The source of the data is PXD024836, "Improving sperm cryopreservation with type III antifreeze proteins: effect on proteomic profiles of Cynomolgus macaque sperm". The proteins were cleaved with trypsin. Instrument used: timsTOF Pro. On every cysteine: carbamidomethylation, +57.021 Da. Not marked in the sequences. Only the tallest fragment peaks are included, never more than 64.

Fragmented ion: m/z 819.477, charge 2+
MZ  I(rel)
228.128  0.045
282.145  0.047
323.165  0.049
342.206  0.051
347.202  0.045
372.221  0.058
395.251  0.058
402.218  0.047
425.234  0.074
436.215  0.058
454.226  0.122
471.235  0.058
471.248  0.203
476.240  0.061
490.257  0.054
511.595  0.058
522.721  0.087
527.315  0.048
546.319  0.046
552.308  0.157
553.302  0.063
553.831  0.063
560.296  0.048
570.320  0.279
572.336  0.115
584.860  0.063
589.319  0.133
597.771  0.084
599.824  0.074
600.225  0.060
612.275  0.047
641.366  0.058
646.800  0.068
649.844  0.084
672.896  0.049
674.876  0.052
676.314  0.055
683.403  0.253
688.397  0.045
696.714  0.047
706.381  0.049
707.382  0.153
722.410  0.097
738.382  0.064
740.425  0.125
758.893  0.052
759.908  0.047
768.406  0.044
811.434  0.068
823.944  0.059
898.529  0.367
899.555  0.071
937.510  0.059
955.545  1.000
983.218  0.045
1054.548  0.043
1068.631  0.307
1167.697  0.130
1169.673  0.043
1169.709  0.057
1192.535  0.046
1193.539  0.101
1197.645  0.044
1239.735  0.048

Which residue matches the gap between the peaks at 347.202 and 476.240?
The distance between the peaks is 129.038, which fits the residue mass of glutamate (E), 129.043.

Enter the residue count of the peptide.
16 residues.

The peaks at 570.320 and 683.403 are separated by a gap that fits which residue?
With a residue mass of 113.084, leucine or isoleucine (L/I) matches the gap of 113.083.

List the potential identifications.
ATVQAVLGPLVLETAR [0.99]

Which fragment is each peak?
y(3) at 347.20, b(5)-17 at 454.23, b(5) at 471.25, y(4) at 476.24, b(6)-18 at 552.31, b(6)-17 at 553.30, b(6) at 570.32, y(5) at 589.32, b(7) at 683.40, y(6) at 688.40, b(8)-18 at 722.41, b(8) at 740.43, y(8) at 898.53, y(9) at 955.55, y(10) at 1068.63, y(11) at 1167.70

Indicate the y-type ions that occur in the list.
y3, y4, y5, y6, y8, y9, y10 and y11.

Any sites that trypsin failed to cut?
Missed cleavages: none.

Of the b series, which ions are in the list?
b5, b6, b7 and b8.

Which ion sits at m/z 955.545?
Peak at m/z 955.545, assigned y(9): the last 9 residues (GPLVLETAR), charge 1+.